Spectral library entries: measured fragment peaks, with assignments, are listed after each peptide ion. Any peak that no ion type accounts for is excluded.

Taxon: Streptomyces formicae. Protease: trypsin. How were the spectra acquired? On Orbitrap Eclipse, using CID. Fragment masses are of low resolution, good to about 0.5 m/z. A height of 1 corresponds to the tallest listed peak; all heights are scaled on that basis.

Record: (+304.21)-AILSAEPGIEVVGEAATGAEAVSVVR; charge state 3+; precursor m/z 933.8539
373.3; I=0.08 (y3) | 460.3; I=0.63 (y4) | 461.2; I=0.12 (y4 isotope)
559.4; I=0.12 (y5) | 630.4; I=0.19 (y6) | 759.5; I=0.16 (y7)
830.5; I=0.19 (y8) | 835.5; I=0.12 (b14++) | 870.9; I=0.26 (b15++)
887.6; I=0.56 (y9) | 888.5; I=0.22 (y9 isotope) | 889.5; I=0.49 (b6)
890.5; I=0.16 (b6 isotope) | 898.7; I=0.07 (y19-H2O++) | 906.6; I=0.23 (b16++)
957.0; I=0.28 (b17++) | 976.5; I=0.26 (b18-H2O++) | 988.6; I=0.22 (y10)
1021.5; I=0.17 (b19++) | 1059.6; I=0.17 (y11) | 1085.5; I=0.10 (b20++)
1121.6; I=0.36 (b21++) | 1156.8; I=0.14 (b9) | 1170.6; I=1.00 (b22++)
1214.2; I=0.14 (b23++) | 1254.7; I=0.18 (b24-H2O++) | 1285.7; I=0.07 (b10)
1313.2; I=0.15 (b25++) | 1316.7; I=0.09 (y14) | 1384.8; I=0.07 (b11)
1483.9; I=0.10 (b12)
Reliability: firm

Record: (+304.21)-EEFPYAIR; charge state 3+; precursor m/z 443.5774
310.1; I=1.00 (y5++) | 355.6; I=0.13 (b3++) | 359.2; I=0.04 (y3)
383.6; I=0.04 (y6++) | 404.2; I=0.05 (b4++) | 437.6; I=0.13 (precursor-H2O+++)
522.3; I=0.10 (y4) | 523.3; I=0.02 (y4 isotope) | 563.3; I=0.34 (b2)
619.4; I=0.38 (y5) | 620.3; I=0.14 (y5 isotope) | 710.4; I=0.44 (b3)
711.4; I=0.10 (b3 isotope)
Reliability: firm